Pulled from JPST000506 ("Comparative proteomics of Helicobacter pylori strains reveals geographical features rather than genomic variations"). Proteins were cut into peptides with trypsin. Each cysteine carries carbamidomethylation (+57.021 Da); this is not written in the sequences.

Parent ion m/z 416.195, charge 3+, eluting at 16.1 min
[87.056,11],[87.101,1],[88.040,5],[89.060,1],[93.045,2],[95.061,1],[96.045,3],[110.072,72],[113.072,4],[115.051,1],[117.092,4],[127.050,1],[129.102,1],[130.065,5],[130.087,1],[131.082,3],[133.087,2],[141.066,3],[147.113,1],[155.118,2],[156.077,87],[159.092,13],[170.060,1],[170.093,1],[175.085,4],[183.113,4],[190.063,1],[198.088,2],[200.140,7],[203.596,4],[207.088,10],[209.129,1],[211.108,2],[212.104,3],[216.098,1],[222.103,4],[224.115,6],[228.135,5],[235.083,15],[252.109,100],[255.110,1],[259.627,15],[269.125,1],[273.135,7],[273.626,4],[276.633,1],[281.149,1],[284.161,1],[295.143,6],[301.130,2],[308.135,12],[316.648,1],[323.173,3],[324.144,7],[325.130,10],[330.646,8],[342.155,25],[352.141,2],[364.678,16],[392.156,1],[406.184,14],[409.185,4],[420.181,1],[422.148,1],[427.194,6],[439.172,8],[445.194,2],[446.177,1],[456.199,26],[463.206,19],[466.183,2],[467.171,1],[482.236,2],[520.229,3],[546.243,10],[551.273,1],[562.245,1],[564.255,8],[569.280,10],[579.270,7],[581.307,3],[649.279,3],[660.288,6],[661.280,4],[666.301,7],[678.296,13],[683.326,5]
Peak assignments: y_1 +H (156.077), y_2 +W (342.155), y_3 +N (456.199), y_4 +I (569.280), y_5 +N (683.326), b_2 +HN (252.109), b_3(2+) +P (175.085), b_4 +G (406.184), b_4(2+) (203.596), b_5 +G (463.206), b_6 +T (564.255), b_7 +N (678.296), y_2-H2O (324.144), y_3-NH3 (439.172), y_4-H2O (551.273), y_4-NH3(2+) (276.633), y_5-NH3 (666.301), b_2-NH3 (235.083), b_5-H2O (445.194), b_5-NH3 (446.177), b_6-H2O (546.243), b_6-H2O(2+) (273.626), b_7-H2O (660.288), b_7-H2O(2+) (330.646), a_2 (224.115), int GG (115.051), int TN-H2O (198.088), int NI-CO (200.140), int NP (212.104), int TN (216.098), int NI (228.135), int NPG (269.125), int NW-CO (273.135), int NW (301.130), int PGGTN (427.194), imm(N) (87.056), imm(H) (110.072), imm(W) (159.092)
Hits:
#1 HNPGGTNINWH - confident
PTMs: none | Formula: C54H75N19O16 | Theoretical neutral mass: 1245.5639 Da | Share of listed intensity explained: 76% | Cleavages seen: 9 of 10 | Specificity: one end was not made by the enzyme | Order taken from the database: H1-N2